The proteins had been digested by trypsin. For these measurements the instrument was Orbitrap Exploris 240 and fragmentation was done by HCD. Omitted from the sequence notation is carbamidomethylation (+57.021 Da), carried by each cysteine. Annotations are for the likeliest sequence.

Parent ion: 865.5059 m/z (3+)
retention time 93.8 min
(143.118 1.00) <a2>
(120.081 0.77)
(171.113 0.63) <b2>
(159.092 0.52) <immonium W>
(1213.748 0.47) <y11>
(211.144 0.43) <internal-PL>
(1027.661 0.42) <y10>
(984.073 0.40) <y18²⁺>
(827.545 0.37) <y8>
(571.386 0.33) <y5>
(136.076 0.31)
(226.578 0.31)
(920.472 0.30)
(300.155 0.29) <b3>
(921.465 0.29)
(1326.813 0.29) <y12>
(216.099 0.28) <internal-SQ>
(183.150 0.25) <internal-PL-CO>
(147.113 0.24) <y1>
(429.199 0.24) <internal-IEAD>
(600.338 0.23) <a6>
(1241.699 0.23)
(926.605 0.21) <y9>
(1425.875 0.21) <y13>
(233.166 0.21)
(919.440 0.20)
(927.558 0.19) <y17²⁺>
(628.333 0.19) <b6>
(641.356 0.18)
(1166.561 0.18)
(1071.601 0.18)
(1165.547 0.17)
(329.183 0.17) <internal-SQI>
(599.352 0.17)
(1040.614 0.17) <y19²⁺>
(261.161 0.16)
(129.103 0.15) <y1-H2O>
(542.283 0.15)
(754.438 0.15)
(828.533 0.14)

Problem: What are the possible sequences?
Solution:
#1 GLESQIIEADIVLWTVGAKPLLTK (confidence 99%)

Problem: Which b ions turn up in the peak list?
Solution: b2, b3 and b6.